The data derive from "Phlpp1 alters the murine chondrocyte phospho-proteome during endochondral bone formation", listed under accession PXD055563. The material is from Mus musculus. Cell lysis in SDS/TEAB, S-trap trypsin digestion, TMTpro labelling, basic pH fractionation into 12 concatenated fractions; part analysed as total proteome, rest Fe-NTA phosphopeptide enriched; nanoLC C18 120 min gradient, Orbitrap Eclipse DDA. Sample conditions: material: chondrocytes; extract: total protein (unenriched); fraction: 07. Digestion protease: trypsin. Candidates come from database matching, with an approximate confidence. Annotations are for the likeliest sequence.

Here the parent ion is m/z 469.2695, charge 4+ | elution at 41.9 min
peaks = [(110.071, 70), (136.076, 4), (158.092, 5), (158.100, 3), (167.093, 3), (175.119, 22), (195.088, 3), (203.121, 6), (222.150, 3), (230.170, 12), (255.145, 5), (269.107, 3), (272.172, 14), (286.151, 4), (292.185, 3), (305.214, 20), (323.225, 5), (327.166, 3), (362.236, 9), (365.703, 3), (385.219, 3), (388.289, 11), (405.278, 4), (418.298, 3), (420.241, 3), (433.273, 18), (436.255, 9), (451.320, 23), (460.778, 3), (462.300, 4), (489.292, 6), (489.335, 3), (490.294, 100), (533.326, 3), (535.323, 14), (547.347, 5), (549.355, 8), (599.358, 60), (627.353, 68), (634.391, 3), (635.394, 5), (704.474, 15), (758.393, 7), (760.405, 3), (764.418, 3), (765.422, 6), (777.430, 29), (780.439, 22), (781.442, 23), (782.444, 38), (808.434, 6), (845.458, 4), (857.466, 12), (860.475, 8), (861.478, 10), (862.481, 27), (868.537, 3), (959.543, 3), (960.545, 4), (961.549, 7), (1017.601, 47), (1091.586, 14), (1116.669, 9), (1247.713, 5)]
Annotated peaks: b3 = 490.294 | immonium H = 110.071 | b4 = 627.353 | a4 = 599.358 | y6 = 1017.601 | y1 = 175.119 | whole tag = 305.214 | b2 = 433.273 | y3 = 704.474 | y2 = 272.172 | b6 = 857.466 | y7 = 1116.669 | b1 = 362.236 | b5 = 758.393 | y8 = 1247.713 | y2-NH3 = 255.145 | y1-NH3 = 158.092 | a2 = 405.278 | a3 = 462.300 | GH-CO internal = 167.093 | y5 2+ = 460.778 | HM internal = 269.107 | GH internal = 195.088
Rank 1: [+304.2071]-GAGHMVPTDK[+304.2071]PR, probability 0.99
Molecular formula: C69[13C]14H138N20[15N]4O22S
Calculated monoisotopic mass: 1873.0489 Da
Mass error: -0.0 ppm
Matched intensity: 59%
Bonds covered: 10 of 11
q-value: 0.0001
Precursor neutral mass: 1873.049 Da
Residues whose order the peaks leave open: T8-D9